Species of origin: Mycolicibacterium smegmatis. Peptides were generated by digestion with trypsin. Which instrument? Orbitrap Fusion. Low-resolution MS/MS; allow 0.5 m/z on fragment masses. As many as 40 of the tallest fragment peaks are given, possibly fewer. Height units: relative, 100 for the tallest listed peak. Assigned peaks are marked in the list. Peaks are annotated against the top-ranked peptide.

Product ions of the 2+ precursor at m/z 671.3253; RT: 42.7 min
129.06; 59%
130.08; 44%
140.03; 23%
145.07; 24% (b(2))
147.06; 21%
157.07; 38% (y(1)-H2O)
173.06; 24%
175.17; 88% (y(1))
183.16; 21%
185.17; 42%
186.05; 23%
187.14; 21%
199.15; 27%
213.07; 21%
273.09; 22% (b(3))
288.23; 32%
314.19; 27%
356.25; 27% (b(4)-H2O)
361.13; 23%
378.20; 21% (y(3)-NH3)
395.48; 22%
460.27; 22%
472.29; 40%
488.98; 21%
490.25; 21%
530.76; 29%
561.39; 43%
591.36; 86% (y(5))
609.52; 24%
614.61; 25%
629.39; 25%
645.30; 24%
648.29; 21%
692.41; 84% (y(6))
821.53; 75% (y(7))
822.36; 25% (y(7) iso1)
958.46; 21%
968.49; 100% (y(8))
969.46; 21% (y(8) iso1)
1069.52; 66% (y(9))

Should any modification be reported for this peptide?
Nope.

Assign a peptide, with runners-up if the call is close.
SGQTFETPVGYR [almost certain, 99%]